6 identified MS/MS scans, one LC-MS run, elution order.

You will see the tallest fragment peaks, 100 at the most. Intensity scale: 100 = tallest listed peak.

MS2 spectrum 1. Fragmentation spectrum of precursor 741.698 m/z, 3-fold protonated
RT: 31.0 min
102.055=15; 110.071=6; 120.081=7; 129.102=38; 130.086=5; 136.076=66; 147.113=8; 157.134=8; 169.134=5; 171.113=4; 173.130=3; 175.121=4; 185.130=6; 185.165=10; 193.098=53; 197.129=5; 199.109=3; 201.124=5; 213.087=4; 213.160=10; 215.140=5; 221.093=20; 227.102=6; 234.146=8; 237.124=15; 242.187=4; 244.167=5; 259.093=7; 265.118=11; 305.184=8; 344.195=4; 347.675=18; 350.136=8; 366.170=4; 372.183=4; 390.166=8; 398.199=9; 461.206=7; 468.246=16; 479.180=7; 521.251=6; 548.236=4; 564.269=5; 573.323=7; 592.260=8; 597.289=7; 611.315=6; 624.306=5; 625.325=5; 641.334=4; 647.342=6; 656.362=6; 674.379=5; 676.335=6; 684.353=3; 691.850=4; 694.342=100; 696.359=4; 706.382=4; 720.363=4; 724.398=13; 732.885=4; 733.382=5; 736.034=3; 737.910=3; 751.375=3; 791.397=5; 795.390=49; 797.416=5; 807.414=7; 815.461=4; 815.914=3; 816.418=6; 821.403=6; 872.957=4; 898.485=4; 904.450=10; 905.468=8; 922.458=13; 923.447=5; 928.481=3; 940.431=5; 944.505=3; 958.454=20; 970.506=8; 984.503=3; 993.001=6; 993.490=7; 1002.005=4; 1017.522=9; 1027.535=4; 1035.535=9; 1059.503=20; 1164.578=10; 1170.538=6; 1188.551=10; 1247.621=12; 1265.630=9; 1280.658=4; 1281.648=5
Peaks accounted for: 147.113: y1 | 234.146: y2 | 305.184: y3 | 468.246: y4 | 597.289: y5 | 694.342: y6 | 347.675: y6++ | 795.390: y7 | 398.199: y7++ | 958.454: y8 | 1059.503: y9 | 1188.551: y10 | 816.418: y14++ | 872.957: y15++ | 625.325: y16+++ | 1002.005: y17++ | 221.093: b2 | 350.136: b3 | 479.180: b4 | 592.260: b5 | 720.363: b6 | 821.403: b7 | 922.458: b8 | 1035.535: b9 | 1164.578: b10 | 1265.630: b11 | 129.102: y1-H2O | 130.086: y1-NH3 | 676.335: y6-H2O | 521.251: y9-H2O++ | 1170.538: y10-H2O | 807.414: y14-H2O++ | 928.481: y16-H2O++ | 993.001: y17-H2O++ | 993.490: y17-NH3++ | 904.450: b8-H2O | 1017.522: b9-H2O | 1247.621: b11-H2O | 624.306: b11-H2O++ | 193.098: a2 | 564.269: a5 | 171.113: internal-TP-CO | 197.129: internal-TL-H2O | 199.109: internal-TP | 215.140: internal-TL | 227.102: internal-PE | 237.124: internal-TY-CO | 242.187: internal-LK | 259.093: internal-EE | 265.118: internal-TY | 366.170: internal-TYT | 390.166: internal-PEY | 461.206: internal-PEYA | 548.236: internal-PEYAS | 102.055: imm(E) | 136.076: imm(Y)
Candidate peptides:
1) GYEELKTTLETYTPEYASK (confidence 0.99)
Mods: none
Monoisotopic mass: 2222.0631 Da
Bonds covered: 17 of 18
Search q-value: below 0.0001
Species: Methanococcus maripaludis

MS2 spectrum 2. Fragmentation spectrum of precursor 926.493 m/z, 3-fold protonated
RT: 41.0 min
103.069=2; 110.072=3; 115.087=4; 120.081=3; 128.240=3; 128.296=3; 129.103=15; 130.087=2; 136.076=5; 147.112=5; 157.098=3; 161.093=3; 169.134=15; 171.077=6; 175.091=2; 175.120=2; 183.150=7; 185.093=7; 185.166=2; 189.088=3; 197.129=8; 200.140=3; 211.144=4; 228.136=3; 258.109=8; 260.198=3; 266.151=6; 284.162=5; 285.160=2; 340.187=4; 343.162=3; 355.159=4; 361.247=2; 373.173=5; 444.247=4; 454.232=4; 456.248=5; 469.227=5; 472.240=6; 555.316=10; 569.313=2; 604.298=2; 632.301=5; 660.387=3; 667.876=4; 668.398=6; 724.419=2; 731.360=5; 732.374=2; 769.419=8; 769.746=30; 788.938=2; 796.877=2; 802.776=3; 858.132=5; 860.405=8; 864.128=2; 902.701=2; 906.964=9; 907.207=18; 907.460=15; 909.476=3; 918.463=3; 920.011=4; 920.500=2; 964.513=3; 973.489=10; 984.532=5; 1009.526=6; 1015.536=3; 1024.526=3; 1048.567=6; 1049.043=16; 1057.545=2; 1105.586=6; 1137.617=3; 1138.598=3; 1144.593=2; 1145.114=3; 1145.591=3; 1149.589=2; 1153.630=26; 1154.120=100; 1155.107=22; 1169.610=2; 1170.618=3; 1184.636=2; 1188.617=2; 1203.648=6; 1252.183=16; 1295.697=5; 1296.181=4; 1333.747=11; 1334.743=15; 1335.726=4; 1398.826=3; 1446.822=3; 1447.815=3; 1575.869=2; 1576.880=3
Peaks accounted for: 147.112: y1 | 260.198: y2 | 361.247: y3 | 660.387: y6 | 1009.526: y9 | 1137.617: y10 | 569.313: y10++ | 1333.747: y12 | 1446.822: y13 | 1575.869: y14 | 1153.630: y20++ | 189.088: b2 | 373.173: b4 | 472.240: b5 | 1144.593: b21++ | 129.103: y1-H2O | 130.087: y1-NH3 | 1145.114: y20-NH3++ | 171.077: b2-H2O | 258.109: b3-H2O | 355.159: b4-H2O | 454.232: b5-H2O | 161.093: a2 | 444.247: a5 | 920.500: prec-H2O+++ | 136.076: imm(Y) | 1334.743: y12 13C | 1447.815: y13 13C | 1576.880: y14 13C
Candidate peptides:
1) TSSPVPIEEYVELPVKGYEGLETIK (confidence 0.99)
Mods: none
Monoisotopic mass: 2776.4422 Da
Bonds covered: 13 of 24
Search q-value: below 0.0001
Species: Methanococcus maripaludis

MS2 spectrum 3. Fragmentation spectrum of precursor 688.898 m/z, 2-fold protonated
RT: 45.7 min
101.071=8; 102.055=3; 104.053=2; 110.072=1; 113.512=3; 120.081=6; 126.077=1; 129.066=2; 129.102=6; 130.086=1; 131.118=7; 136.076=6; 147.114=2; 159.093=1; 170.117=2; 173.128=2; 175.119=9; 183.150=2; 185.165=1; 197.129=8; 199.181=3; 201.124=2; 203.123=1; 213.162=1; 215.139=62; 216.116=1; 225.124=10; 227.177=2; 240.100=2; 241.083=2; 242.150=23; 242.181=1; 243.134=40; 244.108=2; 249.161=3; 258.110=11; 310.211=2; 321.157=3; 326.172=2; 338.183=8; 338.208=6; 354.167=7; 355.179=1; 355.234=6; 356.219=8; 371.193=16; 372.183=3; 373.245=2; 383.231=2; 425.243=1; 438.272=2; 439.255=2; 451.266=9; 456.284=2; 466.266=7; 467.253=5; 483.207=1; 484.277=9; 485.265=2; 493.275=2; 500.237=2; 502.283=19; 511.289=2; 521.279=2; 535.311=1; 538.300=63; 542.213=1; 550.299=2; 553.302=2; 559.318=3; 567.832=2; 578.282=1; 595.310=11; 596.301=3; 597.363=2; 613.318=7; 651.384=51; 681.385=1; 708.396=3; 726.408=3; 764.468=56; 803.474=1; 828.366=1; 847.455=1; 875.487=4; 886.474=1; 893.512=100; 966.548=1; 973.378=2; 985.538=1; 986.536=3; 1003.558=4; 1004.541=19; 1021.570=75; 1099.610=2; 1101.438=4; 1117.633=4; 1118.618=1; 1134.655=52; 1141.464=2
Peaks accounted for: 175.119: y1 | 338.183: y2 | 451.266: y3 | 538.300: y4 | 651.384: y5 | 764.468: y6 | 893.512: y7 | 1021.570: y8 | 511.289: y8++ | 1134.655: y9 | 567.832: y9++ | 243.134: b2 | 356.219: b3 | 484.277: b4 | 613.318: b5 | 726.408: b6 | 321.157: y2-NH3 | 1003.558: y8-H2O | 1004.541: y8-NH3 | 502.283: y8-H2O++ | 1117.633: y9-NH3 | 559.318: y9-NH3++ | 225.124: b2-H2O | 338.208: b3-H2O | 466.266: b4-H2O | 467.253: b4-NH3 | 595.310: b5-H2O | 708.396: b6-H2O | 102.055: a1 | 215.139: a2 | 456.284: a4 | 173.128: internal-IS-CO | 199.181: internal-IL-CO | 201.124: internal-IS | 227.177: internal-IL | 240.100: internal-QE-H2O | 242.150: internal-LQ | 258.110: internal-QE | 355.234: internal-ILQ | 371.193: internal-LQE | 101.071: imm(Q) | 136.076: imm(Y)
Candidate peptides:
1) EILQELISIYR (confidence 0.99)
Mods: none
Monoisotopic mass: 1375.7711 Da
Bonds covered: 9 of 10
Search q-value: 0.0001
Species: Methanococcus maripaludis

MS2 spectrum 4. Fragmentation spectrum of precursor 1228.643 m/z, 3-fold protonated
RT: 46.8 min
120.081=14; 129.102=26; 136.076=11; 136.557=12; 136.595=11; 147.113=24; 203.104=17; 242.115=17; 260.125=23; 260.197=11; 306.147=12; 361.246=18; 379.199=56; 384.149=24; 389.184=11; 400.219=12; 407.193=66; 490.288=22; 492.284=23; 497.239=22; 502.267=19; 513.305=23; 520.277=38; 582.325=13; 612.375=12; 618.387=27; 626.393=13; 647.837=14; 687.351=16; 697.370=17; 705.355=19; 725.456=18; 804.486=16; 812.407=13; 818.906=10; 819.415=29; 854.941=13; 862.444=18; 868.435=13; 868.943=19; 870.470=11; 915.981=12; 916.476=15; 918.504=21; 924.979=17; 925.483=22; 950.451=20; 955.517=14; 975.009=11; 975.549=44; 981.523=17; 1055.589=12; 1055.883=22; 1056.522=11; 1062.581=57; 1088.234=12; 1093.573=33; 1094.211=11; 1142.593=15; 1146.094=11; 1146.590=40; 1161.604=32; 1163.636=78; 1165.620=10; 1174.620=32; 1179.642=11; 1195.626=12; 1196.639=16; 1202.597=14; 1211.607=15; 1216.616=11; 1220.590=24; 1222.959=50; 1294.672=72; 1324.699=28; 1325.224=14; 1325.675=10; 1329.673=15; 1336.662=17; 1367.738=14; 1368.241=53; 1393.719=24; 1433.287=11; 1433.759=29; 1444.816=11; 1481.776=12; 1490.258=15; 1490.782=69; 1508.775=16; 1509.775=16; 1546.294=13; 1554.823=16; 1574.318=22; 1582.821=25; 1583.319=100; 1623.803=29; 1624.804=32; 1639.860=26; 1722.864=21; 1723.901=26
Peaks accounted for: 147.113: y1 | 260.197: y2 | 361.246: y3 | 490.288: y4 | 618.387: y5 | 804.486: y7 | 975.549: y9 | 1062.581: y10 | 1163.636: y11 | 582.325: y11++ | 1294.672: y12 | 647.837: y12++ | 1393.719: y13 | 697.370: y13++ | 1508.775: y14 | 1623.803: y15 | 812.407: y15++ | 1722.864: y16 | 975.009: y18++ | 1174.620: y22++ | 1367.738: y26++ | 1490.258: y28++ | 1582.821: y30++ | 203.104: b2 | 260.125: b3 | 407.193: b4 | 520.277: b5 | 705.355: b7 | 819.415: b8 | 950.451: b9 | 1336.662: b13 | 818.906: b16++ | 868.435: b17++ | 924.979: b18++ | 981.523: b19++ | 1146.094: b22++ | 1195.626: b23++ | 129.102: y1-H2O | 1146.590: y11-NH3 | 1165.620: y22-H2O++ | 1481.776: y28-NH3++ | 1574.318: y30-NH3++ | 242.115: b3-H2O | 389.184: b4-H2O | 502.267: b5-H2O | 687.351: b7-H2O | 915.981: b18-H2O++ | 916.476: b18-NH3++ | 379.199: a4 | 492.284: a5 | 1222.959: prec-NH3+++ | 306.147: internal-TGF | 400.219: internal-VGKD | 120.081: imm(F) | 868.943: b17++ 13C | 925.483: b18++ 13C | 1509.775: y14 13C | 1624.804: y15 13C
Candidate peptides:
1) TTGFIGQNMSSIVGKDVIIVDDVMTSGNSVKETIK (confidence 0.99)
Mods: none
Monoisotopic mass: 3682.8798 Da
Bonds covered: 25 of 34
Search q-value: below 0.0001
Species: Methanococcus maripaludis

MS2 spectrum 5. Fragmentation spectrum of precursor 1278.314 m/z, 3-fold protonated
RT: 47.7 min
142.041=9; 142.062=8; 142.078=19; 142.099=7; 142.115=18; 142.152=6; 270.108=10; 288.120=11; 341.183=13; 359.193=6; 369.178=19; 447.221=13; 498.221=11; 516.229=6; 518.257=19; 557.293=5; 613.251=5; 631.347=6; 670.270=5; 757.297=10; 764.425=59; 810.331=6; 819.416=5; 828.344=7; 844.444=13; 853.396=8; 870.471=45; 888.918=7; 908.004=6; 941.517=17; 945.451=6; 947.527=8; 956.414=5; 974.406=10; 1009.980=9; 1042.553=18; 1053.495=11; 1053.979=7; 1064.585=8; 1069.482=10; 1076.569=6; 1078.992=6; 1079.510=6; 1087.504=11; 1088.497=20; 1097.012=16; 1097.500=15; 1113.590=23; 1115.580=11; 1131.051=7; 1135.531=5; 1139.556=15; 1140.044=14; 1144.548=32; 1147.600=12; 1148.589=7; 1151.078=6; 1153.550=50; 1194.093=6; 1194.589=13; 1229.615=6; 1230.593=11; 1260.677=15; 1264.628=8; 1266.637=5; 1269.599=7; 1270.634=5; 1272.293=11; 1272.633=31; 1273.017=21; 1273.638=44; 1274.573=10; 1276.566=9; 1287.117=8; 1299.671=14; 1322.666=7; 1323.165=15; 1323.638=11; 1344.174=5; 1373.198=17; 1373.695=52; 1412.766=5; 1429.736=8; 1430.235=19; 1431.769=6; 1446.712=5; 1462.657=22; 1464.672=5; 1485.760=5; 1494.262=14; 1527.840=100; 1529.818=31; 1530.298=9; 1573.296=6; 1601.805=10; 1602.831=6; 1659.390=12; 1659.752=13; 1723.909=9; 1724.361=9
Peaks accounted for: 819.416: y7 | 947.527: y8 | 1076.569: y9 | 1147.600: y10 | 1260.677: y11 | 1527.840: y14 | 764.425: y14++ | 908.004: y17++ | 1064.585: y20++ | 1276.566: b11 | 1462.657: b13 | 853.396: b15++ | 888.918: b16++ | 945.451: b17++ | 1009.980: b18++ | 1053.495: b19++ | 1097.012: b20++ | 1153.550: b21++ | 1230.593: b23++ | 1287.117: b24++ | 1412.766: y13-H2O | 1113.590: y21-NH3++ | 1088.497: b20-NH3++ | 1144.548: b21-H2O++ | 1272.293: prec-H2O+++ | 1272.633: prec-NH3+++
Candidate peptides:
1) TTGNDLEERMESVKDALESSIPGIIAEKEEISSVR (confidence 0.90)
Mods: none
Monoisotopic mass: 3831.9048 Da
Bonds covered: 15 of 34
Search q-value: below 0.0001
Species: Methanococcus maripaludis
Apparently also in the isolation window: EGTVEDGSAQITVSASAESDEIKDLWATAPAAIAGQDK/3 at m/z 1277.95, with 288.120: b3 | 447.221: y4 | 518.257: y5 | 631.347: y6 | 870.471: y9 | 941.517: y10 | 1042.553: y11 | 1087.504: b11 | 1299.671: y13

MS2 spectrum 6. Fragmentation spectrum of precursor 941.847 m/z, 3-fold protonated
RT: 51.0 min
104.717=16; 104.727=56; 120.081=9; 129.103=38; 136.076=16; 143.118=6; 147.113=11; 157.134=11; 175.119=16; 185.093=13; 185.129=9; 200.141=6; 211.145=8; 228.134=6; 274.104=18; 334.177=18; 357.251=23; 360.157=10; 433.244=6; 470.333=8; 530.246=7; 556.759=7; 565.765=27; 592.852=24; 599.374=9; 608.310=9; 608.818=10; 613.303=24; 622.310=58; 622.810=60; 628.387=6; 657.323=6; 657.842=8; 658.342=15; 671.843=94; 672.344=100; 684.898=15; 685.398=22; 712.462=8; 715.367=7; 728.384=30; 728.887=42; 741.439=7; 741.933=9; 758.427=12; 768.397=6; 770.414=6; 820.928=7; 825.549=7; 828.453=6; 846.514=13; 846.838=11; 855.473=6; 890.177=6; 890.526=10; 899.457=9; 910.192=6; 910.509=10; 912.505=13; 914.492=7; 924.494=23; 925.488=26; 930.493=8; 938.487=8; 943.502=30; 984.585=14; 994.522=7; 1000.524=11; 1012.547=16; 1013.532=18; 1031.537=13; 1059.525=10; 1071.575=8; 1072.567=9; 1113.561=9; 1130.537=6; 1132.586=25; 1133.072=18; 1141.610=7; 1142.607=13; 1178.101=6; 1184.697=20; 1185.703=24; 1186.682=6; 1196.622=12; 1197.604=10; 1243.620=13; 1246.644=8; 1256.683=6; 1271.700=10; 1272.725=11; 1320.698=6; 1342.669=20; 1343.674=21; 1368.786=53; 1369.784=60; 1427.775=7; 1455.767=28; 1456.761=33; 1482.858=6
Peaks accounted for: 147.113: y1 | 357.251: y3 | 470.333: y4 | 599.374: y5 | 712.462: y6 | 825.549: y7 | 1184.697: y10 | 592.852: y10++ | 1368.786: y12 | 684.898: y12++ | 741.439: y13++ | 185.129: b2 | 1130.537: b10 | 565.765: b10++ | 1243.620: b11 | 622.310: b11++ | 1342.669: b12 | 671.843: b12++ | 1455.767: b13 | 728.384: b13++ | 129.103: y1-H2O | 556.759: b10-H2O++ | 613.303: b11-H2O++ | 768.397: b14-NH3++ | 157.134: a2 | 1427.775: a13 | 360.157: internal-PFD | 657.323: internal-PSPFDL | 715.367: internal-PFDLIE | 120.081: imm(F) | 622.810: b11++ 13C | 672.344: b12++ 13C | 685.398: y12++ 13C | 728.887: b13++ 13C | 1185.703: y10 13C | 1343.674: b12 13C | 1369.784: y12 13C | 1456.761: b13 13C
Candidate peptides:
1) ALTSHDDRFSLVLPSPFDLIELPLK (confidence 0.99)
Mods: none
Monoisotopic mass: 2822.5218 Da
Bonds covered: 12 of 24
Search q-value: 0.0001
Species: Methanococcus maripaludis
Apparently also in the isolation window: AVYVKFEISQELEEKTAEVVANAEK/3 at m/z 942.16, with 334.177: b3 | 433.244: b4 | 930.493: y9 | 1031.537: y10

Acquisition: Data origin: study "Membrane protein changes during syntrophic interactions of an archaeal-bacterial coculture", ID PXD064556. The study's record names Nitratidesulfovibrio vulgaris str. Hildenborough and Methanococcus maripaludis S2. The sample: treatment: monoculture; material: whole cells; medium: CCMA medium, anaerobic, 37 °C; time: stationary phase. Enzyme: trypsin. Precursors were fragmented using HCD; instrument: Orbitrap Exploris 480.